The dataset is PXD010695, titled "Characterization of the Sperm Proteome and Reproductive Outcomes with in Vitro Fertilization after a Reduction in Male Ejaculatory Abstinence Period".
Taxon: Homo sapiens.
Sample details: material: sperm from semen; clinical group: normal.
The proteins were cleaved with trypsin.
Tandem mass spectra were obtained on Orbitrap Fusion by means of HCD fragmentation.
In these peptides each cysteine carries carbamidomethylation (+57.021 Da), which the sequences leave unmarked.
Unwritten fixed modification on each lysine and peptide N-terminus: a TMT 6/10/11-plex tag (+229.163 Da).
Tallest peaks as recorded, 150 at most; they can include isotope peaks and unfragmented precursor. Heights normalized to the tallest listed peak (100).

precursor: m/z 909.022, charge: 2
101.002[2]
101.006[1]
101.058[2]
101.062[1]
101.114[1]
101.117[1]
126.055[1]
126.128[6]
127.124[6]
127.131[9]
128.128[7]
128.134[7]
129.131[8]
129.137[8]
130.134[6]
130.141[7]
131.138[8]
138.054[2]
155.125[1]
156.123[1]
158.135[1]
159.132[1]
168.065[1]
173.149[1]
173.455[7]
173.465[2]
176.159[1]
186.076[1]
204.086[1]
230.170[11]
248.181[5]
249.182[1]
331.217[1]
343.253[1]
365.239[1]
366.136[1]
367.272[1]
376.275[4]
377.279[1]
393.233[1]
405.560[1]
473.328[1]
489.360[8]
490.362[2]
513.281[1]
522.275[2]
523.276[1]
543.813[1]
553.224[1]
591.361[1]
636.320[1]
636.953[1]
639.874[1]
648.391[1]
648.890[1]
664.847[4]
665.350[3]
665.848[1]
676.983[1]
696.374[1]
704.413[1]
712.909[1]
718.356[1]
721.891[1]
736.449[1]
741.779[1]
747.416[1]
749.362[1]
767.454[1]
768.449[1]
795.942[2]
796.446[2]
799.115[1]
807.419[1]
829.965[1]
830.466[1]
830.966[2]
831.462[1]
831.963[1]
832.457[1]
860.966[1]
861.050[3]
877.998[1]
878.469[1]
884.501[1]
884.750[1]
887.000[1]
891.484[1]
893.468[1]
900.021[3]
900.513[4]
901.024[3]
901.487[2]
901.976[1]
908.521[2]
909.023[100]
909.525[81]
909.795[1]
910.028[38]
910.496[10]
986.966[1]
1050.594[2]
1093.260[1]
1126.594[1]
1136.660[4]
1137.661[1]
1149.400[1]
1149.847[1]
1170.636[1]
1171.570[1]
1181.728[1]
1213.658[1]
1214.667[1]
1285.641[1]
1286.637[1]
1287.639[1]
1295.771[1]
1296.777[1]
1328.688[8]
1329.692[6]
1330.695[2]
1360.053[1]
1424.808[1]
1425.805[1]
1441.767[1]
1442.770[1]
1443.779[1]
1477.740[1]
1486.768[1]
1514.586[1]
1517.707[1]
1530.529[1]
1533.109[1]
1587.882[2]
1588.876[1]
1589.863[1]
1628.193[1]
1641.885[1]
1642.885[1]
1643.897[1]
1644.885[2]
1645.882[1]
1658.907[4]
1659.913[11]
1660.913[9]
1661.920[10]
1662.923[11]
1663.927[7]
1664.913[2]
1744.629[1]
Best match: YENGKYDIK
Confidence: confident, 99%
Modifications: only the fixed ones | Molecular formula: C75[13C]12H136N15[15N]3O23 | Monoisotopic mass: 1816.0339 Da | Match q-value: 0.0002 | Protein: Maltose/maltodextrin-binding periplasmic protein (malE, P0AEX9) | Neutral mass: 1816.029 Da | Residues whose order the peaks leave open: G4-K5
Peak assignments: tag reporter 126.128, tag reporter 127.124, tag reporter 127.131, tag reporter 128.128, tag reporter 128.134, tag reporter 129.131, tag reporter 129.137, tag reporter 130.134, tag reporter 130.141, tag reporter 131.138, cleaved tag 230.170, a_1 365.239, y_1 376.275, y_1 isotope 377.279, b_1 393.233, y_2 489.360, y_2 isotope 490.362, b_2 522.275, b_2 isotope 523.276, y_6^2+ 591.361, b_3 636.320, y_7-NH3^2+ 639.874, y_7^2+ 648.391, y_7^2+ isotope 648.890, b_7^2+ 664.847, b_7^2+ isotope 665.350, b_7^2+ 2nd isotope 665.848, y_8^2+ 712.909, y_4 767.454, p-H2O^2+ 900.021, p-NH3^2+ 900.513, p^2+ 909.023, p^2+ isotope 909.525, p^2+ 2nd isotope 910.028, b_5 1050.594, y_6 1181.728, b_6 1213.658, b_6 isotope 1214.667, y_7 1295.771, y_7 isotope 1296.777, b_7 1328.688, b_7 isotope 1329.692, b_7 2nd isotope 1330.695, y_8 1424.808, y_8 isotope 1425.805, b_8 1441.767, b_8 isotope 1442.770, b_8 2nd isotope 1443.779